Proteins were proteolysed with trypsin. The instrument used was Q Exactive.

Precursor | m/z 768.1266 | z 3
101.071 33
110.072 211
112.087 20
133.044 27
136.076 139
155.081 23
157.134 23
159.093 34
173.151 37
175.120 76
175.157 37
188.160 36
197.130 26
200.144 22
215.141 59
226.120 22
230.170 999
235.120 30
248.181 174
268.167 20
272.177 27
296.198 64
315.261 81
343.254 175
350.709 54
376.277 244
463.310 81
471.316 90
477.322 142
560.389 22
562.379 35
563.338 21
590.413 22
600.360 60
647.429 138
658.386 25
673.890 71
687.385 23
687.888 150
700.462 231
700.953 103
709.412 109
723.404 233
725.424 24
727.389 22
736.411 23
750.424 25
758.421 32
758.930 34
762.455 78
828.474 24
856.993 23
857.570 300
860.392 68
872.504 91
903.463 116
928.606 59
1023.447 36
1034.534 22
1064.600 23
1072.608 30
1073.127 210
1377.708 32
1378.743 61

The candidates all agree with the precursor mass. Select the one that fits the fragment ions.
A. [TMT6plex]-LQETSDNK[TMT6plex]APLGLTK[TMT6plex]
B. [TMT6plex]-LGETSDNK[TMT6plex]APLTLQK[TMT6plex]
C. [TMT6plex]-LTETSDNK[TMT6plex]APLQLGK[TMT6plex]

The answer is [TMT6plex]-LQETSDNK[TMT6plex]APLGLTK[TMT6plex], option A. In terms of matched b and y ions, the counts are 15 for A, 5 for B and 3 for C.

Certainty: 99%
Peaks accounted for: y1 376.277; y2 477.322; y3 590.413; y4 647.429; y6 857.570; y7 928.606; y9++ 700.462; b1 343.254; b2 471.316; b3 600.360; b6 903.463; b8++ 687.888; b9++ 723.404; b11++ 828.474; b12++ 856.993; a1 315.261; precursor-NH3+++ 762.455; internal PLG 268.167; Q immonium 101.071; tag ion 230.170